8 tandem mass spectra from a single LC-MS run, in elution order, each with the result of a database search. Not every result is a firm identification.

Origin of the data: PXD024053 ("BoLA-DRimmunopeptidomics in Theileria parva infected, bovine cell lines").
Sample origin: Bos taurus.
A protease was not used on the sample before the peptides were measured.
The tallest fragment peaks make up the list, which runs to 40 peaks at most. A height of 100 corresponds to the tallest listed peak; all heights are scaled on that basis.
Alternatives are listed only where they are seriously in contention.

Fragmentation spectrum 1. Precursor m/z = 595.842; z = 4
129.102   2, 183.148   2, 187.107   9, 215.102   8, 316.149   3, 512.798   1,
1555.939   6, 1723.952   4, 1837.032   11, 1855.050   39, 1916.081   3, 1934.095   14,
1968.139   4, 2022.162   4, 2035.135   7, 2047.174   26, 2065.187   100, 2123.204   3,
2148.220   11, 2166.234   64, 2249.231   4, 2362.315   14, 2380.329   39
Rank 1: no peptide assigned

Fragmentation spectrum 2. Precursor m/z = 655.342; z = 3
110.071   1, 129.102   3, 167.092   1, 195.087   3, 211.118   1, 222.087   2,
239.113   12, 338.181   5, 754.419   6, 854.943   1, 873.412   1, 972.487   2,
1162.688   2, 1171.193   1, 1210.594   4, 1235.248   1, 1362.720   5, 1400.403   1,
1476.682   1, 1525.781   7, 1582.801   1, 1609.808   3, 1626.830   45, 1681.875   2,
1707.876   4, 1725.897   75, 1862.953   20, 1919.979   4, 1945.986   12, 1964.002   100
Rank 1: no reliable match

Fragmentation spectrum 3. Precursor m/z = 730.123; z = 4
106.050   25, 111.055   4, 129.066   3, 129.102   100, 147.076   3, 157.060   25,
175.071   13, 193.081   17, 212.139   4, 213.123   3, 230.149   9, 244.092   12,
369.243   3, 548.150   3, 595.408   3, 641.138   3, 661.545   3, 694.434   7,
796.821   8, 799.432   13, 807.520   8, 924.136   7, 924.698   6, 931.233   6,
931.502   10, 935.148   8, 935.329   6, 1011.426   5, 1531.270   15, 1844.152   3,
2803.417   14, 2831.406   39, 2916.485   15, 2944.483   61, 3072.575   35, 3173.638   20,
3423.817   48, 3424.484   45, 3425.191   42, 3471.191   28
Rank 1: no reliable match

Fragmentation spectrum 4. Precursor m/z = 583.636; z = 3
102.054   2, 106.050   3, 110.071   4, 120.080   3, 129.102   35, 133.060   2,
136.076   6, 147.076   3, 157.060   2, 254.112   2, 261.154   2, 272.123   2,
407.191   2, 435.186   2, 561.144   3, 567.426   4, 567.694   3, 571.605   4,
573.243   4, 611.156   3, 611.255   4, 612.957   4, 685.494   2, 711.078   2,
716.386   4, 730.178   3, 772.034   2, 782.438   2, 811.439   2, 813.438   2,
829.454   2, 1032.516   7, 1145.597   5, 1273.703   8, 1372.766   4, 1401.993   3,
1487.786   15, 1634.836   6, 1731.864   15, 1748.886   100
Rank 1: ERFIRQSDLKVDEN, 90%
Chemical formula: C74H121N23O26
Calculated monoisotopic mass: 1747.8853 Da
Order not fixed by the main ion series: E1-D8
Identified fragments:
* 1748.886 = precursor
* 1487.786 = b12
* 1273.703 = b10
* 1032.516 = b8
* 1145.597 = b9
* 1372.766 = b11
* 120.080 = imm(F)
* 813.438 = b6-NH3
* 133.060 = y1
* 102.054 = a1

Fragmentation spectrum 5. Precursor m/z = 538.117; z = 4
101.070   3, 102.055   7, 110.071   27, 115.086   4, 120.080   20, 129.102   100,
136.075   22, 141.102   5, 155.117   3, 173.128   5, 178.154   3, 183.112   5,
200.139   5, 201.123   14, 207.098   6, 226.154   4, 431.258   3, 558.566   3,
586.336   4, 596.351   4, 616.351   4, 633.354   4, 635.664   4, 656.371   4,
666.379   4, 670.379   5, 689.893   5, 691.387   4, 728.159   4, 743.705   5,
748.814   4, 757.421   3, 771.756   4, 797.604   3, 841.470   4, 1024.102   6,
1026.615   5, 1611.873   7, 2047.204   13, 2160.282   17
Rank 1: no peptide assigned

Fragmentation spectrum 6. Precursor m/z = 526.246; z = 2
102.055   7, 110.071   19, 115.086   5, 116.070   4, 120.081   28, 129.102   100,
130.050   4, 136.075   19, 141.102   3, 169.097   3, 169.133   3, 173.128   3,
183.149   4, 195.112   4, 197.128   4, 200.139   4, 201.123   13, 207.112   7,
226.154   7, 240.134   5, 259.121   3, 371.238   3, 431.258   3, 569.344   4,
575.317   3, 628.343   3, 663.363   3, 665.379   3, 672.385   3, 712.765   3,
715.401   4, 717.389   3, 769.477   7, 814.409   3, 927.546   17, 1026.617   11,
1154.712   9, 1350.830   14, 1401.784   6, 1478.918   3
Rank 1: none found

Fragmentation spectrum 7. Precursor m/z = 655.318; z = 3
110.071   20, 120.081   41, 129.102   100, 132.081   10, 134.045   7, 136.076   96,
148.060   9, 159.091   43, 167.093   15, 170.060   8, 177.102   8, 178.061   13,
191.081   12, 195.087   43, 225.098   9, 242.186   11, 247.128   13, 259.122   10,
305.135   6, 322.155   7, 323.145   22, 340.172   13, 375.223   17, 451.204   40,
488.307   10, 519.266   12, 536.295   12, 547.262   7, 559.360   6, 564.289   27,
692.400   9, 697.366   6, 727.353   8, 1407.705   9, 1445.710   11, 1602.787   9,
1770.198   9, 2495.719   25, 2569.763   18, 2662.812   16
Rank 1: EHGLIFMETSAKTASNVE, 60%; else FFRVSTSSEASVFTGNID, 10%
The evidence is split between these peptides.
Identified fragments (first sequence):
* 120.081 = imm(F)
* 110.071 = imm(H)
* 247.128 = y2
* 1445.710 = b13
* 148.060 = y1
* 697.366 = b6

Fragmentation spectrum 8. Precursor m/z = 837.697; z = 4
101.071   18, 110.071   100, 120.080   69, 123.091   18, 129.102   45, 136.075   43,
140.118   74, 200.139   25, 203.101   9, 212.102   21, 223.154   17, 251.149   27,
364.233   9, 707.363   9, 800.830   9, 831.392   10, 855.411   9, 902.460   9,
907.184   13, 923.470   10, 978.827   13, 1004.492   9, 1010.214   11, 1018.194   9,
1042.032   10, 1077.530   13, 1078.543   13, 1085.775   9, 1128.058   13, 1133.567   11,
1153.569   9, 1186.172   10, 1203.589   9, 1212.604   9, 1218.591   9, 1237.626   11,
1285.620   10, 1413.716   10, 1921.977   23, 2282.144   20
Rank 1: not identified